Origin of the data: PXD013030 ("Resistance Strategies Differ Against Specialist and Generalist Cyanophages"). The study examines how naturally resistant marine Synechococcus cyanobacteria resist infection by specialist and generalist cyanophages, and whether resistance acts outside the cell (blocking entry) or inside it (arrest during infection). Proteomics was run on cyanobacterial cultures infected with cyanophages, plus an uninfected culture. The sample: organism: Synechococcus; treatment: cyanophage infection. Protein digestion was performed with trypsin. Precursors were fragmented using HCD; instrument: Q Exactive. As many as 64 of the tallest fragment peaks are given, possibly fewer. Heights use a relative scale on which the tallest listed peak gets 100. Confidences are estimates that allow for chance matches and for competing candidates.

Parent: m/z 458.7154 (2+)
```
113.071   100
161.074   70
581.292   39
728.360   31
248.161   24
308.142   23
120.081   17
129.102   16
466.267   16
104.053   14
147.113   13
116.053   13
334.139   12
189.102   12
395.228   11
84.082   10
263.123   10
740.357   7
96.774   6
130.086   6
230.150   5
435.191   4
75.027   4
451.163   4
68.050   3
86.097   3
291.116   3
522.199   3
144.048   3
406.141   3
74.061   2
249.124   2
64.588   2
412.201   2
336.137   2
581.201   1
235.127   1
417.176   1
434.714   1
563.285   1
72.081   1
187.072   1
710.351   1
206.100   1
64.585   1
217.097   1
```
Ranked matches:
#1 [+57.0215]-MFDAFTK (confidence 80%)
#2 M[+57.0215]FDAFTK (confidence 10%)
Positional isomers that this scan does not fully resolve.
Measured neutral mass: 915.416 Da
Ions assigned (first sequence): 74.061 = immonium T | 84.082 = immonium K-NH3 | 104.053 = immonium M | 120.081 = immonium F | 129.102 = y1-H2O+ | 130.086 = y1-NH3+ | 147.113 = y1+ | 161.074 = a1+ | 187.072 = DA internal | 230.150 = y2-H2O+ | 248.161 = y2+ | 249.124 = FT internal | 308.142 = a2+ | 334.139 = FDA internal | 336.137 = b2+ | 395.228 = y3+ | 451.163 = b3+ | 466.267 = y4+ | 522.199 = b4+ | 563.285 = y5-H2O+ | 581.292 = y5+ | 710.351 = y6-H2O+ | 728.360 = y6+